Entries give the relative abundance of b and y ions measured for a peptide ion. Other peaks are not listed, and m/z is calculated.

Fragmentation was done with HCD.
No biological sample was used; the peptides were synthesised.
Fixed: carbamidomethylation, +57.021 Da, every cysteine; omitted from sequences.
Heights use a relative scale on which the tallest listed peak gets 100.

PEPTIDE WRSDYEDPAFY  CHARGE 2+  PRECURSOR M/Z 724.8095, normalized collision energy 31
{952.380, 100} b7, {1120.469, 94} b9, {329.150, 62} y2, {182.081, 32} y1, {525.220, 20} b8^2
{476.693, 15} b7^2, {837.353, 15} b6, {497.239, 13} y4, {560.738, 11} b9^2, {545.247, 10} b4
{1267.538, 10} b10, {634.273, 5} b10^2, {708.310, 4} b5, {343.188, 3} b2, {1049.432, 3} b8
{400.187, 1} y3, {419.180, 1} b6^2

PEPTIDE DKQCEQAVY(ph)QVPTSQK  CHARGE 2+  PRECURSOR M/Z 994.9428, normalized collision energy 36
{560.304, 100} y5, {362.203, 19} y3, {659.372, 11} y6, {1030.460, 10} y8, {959.425, 9} b8
{244.129, 8} b2, {372.188, 8} b3, {463.251, 7} y4, {1200.566, 7} y10, {860.357, 6} b7
{275.171, 5} y2, {1129.529, 5} y9, {147.113, 4} y1, {789.320, 4} b6, {1202.455, 4} b9
{1330.513, 4} b10, {661.261, 3} b5, {1429.582, 3} b11, {787.431, 1} y7

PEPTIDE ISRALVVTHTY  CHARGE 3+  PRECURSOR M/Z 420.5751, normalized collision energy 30
{541.346, 100} b5, {640.414, 47} b6, {573.817, 45} y10^2, {620.304, 37} y5, {521.235, 36} y4
{428.262, 34} b4, {420.188, 22} y3, {283.129, 18} y2, {719.372, 11} y6, {357.224, 9} b3
{182.081, 8} y1, {271.176, 7} b5^2, {310.656, 5} y5^2

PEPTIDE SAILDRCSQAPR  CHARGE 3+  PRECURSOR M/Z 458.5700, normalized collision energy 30
{551.775, 100} y9^2, {608.317, 82} y10^2, {495.233, 31} y8^2, {437.719, 14} y7^2, {159.076, 11} b2
{643.835, 8} y11^2, {272.160, 4} b3, {343.209, 3} y3, {718.330, 3} y6, {175.119, 2} y1
{558.299, 2} y5, {600.296, 2} b11^2, {471.267, 1} y4

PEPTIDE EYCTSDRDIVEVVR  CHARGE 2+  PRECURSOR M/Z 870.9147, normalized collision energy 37
{175.119, 100} y1, {493.293, 63} y8^2, {1368.574, 41} b11, {714.451, 39} y6, {373.256, 31} y3
{806.393, 27} y13^2, {1027.379, 25} b8, {829.478, 24} y7, {502.298, 18} y4, {601.367, 15} y5
{274.187, 11} y2, {1467.642, 10} b12, {1239.531, 9} b10, {724.862, 8} y12^2, {1140.463, 8} b9
{912.352, 7} b7, {293.113, 6} b2, {453.144, 6} b3, {550.807, 6} y9^2, {594.323, 6} y10^2
{1566.710, 5} b13

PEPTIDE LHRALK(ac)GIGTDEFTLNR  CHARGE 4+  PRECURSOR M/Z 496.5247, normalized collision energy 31
{503.294, 100} y4, {402.246, 55} y3, {602.844, 49} b11^2, {650.362, 38} y5, {466.295, 33} b8^2
{667.365, 29} b12^2, {289.162, 28} y2, {409.753, 28} b7^2, {818.500, 17} b7, {494.806, 15} b9^2
{931.584, 15} b8, {175.119, 12} y1, {251.150, 11} b2, {545.330, 10} b10^2, {591.373, 10} b5
{381.243, 9} b6^2, {252.150, 7} y4^2, {779.405, 6} y6, {325.685, 5} y5^2, {988.605, 4} b9
{407.251, 3} b3, {478.288, 3} b4, {296.190, 2} b5^2, {1204.680, 2} b11, {894.432, 1} y7

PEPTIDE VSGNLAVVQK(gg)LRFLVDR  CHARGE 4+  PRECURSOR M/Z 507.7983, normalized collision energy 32
{694.412, 100} y10^2, {743.946, 92} y11^2, {644.878, 82} y9^2, {779.465, 72} y12^2, {836.007, 18} y13^2
{175.119, 17} y1, {580.849, 17} y8^2, {269.161, 13} y6^3, {471.256, 13} b5, {459.780, 11} y7^2
{542.293, 11} b6, {389.214, 9} y3, {641.362, 7} b7, {187.108, 6} b2, {649.367, 5} y5
{403.238, 4} y6^2